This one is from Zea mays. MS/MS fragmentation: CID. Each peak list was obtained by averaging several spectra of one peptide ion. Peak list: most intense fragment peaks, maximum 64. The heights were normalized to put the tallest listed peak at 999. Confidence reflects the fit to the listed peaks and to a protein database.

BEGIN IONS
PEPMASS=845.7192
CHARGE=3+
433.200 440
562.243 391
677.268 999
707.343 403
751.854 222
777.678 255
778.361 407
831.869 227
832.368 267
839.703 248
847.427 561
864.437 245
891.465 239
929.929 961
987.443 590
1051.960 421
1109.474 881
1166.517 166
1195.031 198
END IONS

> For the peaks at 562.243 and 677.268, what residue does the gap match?
The observed gap, 115.025, agrees with the residue mass of aspartate (D), 115.027.

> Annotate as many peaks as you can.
{"y6": 707.343, "y8": 891.465, "y14++": 751.854, "y15++": 831.869, "y17++": 929.929, "y18++": 987.443, "y19++": 1051.960, "y20++": 1109.474, "y21+++": 777.678, "b4": 433.200, "b5": 562.243, "b6": 677.268, "p-H2O+++": 839.703, "y15++ 13C": 832.368}

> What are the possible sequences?
FGIDEDPVC[Carbamidomethyl]GSAHC[Carbamidomethyl]VLAPYWGGK
Estimated confidence: 0.99